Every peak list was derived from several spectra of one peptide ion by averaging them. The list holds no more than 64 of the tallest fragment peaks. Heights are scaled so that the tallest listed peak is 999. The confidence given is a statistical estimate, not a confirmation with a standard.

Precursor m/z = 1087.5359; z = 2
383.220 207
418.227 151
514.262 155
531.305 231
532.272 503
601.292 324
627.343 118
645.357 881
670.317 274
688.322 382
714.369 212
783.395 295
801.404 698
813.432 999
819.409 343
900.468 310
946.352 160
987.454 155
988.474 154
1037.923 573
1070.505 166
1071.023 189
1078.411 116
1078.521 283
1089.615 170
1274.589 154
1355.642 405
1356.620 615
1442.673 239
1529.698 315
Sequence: SIISMLSSPNDESPANIEAAK (firm)
Modified residues: none
Share of listed intensity explained: 65%
Order not fixed by the main ion series: S1-I2, I3-M5, P9-E12, P14-A15, E18-K21
Marked peaks:
383.220 207 b4-H2O
418.227 151 y4
514.262 155 b5-H2O
531.305 231 y5
532.272 503 b5
601.292 324 ?
627.343 118 b6-H2O
645.357 881 b6
670.317 274 ?
688.322 382 ?
714.369 212 b7-H2O
783.395 295 ?
801.404 698 b8-H2O
813.432 999 y8
819.409 343 b8
900.468 310 y9
946.352 160 ?
987.454 155 y19++
988.474 154 ?
1037.923 573 ?
1070.505 166 ?
1071.023 189 ?
1078.411 116 ?
1078.521 283 precursor-H2O++
1089.615 170 ?
1274.589 154 b12
1355.642 405 y13
1356.620 615 ?
1442.673 239 y14
1529.698 315 b15

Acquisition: The sample under study is from Zea mays. Peptides were fragmented with CID.